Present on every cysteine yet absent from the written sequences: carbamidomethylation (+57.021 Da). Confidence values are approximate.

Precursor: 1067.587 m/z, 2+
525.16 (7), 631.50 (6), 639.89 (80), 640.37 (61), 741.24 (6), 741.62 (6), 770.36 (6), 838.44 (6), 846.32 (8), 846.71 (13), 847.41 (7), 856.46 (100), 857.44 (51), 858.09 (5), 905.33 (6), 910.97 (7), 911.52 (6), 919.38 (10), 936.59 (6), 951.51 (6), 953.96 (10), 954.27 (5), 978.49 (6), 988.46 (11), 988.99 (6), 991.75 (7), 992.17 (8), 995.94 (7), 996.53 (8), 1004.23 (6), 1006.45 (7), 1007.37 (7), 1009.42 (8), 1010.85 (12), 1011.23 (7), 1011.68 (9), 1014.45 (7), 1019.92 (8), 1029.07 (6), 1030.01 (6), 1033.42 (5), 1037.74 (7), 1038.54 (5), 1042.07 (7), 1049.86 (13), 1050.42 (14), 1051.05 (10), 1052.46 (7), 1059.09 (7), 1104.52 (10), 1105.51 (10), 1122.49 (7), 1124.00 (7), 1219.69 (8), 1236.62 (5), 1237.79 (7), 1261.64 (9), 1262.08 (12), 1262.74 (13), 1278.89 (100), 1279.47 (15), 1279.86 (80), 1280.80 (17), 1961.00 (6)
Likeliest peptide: LAEEGKLDPVVGRQPQIER (prob. 90%)
Explained intensity: 40%
Backbone bonds with an ion: 5 of 18
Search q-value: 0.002
Neutral mass: 2133.159 Da
Interpreted peaks: 770.36 y6, 1278.89 y11, 639.89 y11++, 846.71 y15++, 1011.23 y18++, 741.62 b7, 856.46 b8, 838.44 b8-H2O, 936.59 b9-NH3, 857.44 b8 isotope

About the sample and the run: Species of origin: Arabidopsis thaliana. The sample: strain: Col-0; material: seedlings; time: 12 days growth; extract: Strep-Tactin affinity purification of TST-AGO1 complexes. Proteolysis: trypsin. Which instrument and fragmentation? Orbitrap Fusion and CID. Fragment tolerance: 0.5 m/z.